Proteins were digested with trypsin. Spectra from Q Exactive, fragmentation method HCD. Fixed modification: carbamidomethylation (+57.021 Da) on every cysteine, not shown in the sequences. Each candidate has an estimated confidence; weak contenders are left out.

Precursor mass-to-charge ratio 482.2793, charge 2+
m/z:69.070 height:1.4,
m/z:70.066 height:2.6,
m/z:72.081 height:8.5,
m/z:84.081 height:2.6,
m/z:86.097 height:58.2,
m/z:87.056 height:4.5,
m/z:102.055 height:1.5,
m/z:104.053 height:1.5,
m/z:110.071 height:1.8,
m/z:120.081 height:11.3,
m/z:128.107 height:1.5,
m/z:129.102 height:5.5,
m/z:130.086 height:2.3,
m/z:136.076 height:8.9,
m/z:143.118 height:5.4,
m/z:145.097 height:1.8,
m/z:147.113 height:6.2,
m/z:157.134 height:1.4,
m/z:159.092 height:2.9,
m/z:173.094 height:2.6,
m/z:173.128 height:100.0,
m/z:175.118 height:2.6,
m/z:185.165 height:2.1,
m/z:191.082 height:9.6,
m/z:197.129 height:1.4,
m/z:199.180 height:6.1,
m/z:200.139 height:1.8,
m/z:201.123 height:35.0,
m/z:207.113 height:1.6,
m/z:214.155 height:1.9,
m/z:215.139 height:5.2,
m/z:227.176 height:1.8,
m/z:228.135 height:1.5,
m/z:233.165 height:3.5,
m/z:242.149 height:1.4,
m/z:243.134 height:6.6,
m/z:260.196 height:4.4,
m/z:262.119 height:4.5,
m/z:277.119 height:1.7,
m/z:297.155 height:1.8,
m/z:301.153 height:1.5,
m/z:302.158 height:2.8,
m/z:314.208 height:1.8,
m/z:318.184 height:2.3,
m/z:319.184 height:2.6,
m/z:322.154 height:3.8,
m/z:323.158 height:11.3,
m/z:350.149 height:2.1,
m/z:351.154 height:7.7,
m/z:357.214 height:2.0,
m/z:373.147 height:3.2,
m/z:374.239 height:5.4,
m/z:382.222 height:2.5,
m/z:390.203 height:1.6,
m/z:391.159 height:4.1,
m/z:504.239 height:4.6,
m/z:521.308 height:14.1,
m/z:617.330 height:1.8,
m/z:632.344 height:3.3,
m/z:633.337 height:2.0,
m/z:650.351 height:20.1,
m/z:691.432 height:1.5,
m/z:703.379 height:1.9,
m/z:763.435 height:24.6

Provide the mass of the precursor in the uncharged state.
Neutral mass: 962.544 Da; formula: (m/z − 1.00728) × 2.

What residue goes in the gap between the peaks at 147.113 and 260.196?
The gap is 113.083, which matches leucine or isoleucine (L/I), residue mass 113.084.

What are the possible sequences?
SLIEFNLK
How sure: confident, 99%

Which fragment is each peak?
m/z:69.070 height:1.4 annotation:none,
m/z:70.066 height:2.6 annotation:none,
m/z:72.081 height:8.5 annotation:none,
m/z:84.081 height:2.6 annotation:immonium K-NH3,
m/z:86.097 height:58.2 annotation:immonium L/I,
m/z:87.056 height:4.5 annotation:immonium N,
m/z:102.055 height:1.5 annotation:immonium E,
m/z:104.053 height:1.5 annotation:none,
m/z:110.071 height:1.8 annotation:none,
m/z:120.081 height:11.3 annotation:immonium F,
m/z:128.107 height:1.5 annotation:none,
m/z:129.102 height:5.5 annotation:y1-H2O,
m/z:130.086 height:2.3 annotation:y1-NH3,
m/z:136.076 height:8.9 annotation:none,
m/z:143.118 height:5.4 annotation:none,
m/z:145.097 height:1.8 annotation:none,
m/z:147.113 height:6.2 annotation:y1,
m/z:157.134 height:1.4 annotation:none,
m/z:159.092 height:2.9 annotation:none,
m/z:173.094 height:2.6 annotation:none,
m/z:173.128 height:100.0 annotation:a2,
m/z:175.118 height:2.6 annotation:none,
m/z:185.165 height:2.1 annotation:none,
m/z:191.082 height:9.6 annotation:none,
m/z:197.129 height:1.4 annotation:none,
m/z:199.180 height:6.1 annotation:LI-CO internal,
m/z:200.139 height:1.8 annotation:NL-CO internal,
m/z:201.123 height:35.0 annotation:b2,
m/z:207.113 height:1.6 annotation:none,
m/z:214.155 height:1.9 annotation:none,
m/z:215.139 height:5.2 annotation:IE-CO internal,
m/z:227.176 height:1.8 annotation:LI internal,
m/z:228.135 height:1.5 annotation:NL internal,
m/z:233.165 height:3.5 annotation:none,
m/z:242.149 height:1.4 annotation:none,
m/z:243.134 height:6.6 annotation:IE internal,
m/z:260.196 height:4.4 annotation:y2,
m/z:262.119 height:4.5 annotation:FN internal,
m/z:277.119 height:1.7 annotation:EF internal,
m/z:297.155 height:1.8 annotation:none,
m/z:301.153 height:1.5 annotation:none,
m/z:302.158 height:2.8 annotation:none,
m/z:314.208 height:1.8 annotation:b3,
m/z:318.184 height:2.3 annotation:none,
m/z:319.184 height:2.6 annotation:none,
m/z:322.154 height:3.8 annotation:none,
m/z:323.158 height:11.3 annotation:none,
m/z:350.149 height:2.1 annotation:none,
m/z:351.154 height:7.7 annotation:none,
m/z:357.214 height:2.0 annotation:y3-NH3,
m/z:373.147 height:3.2 annotation:none,
m/z:374.239 height:5.4 annotation:y3,
m/z:382.222 height:2.5 annotation:y6^2,
m/z:390.203 height:1.6 annotation:IEF internal,
m/z:391.159 height:4.1 annotation:EFN internal,
m/z:504.239 height:4.6 annotation:none,
m/z:521.308 height:14.1 annotation:y4,
m/z:617.330 height:1.8 annotation:none,
m/z:632.344 height:3.3 annotation:y5-H2O,
m/z:633.337 height:2.0 annotation:none,
m/z:650.351 height:20.1 annotation:y5,
m/z:691.432 height:1.5 annotation:none,
m/z:703.379 height:1.9 annotation:none,
m/z:763.435 height:24.6 annotation:y6

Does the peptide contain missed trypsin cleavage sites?
It has none.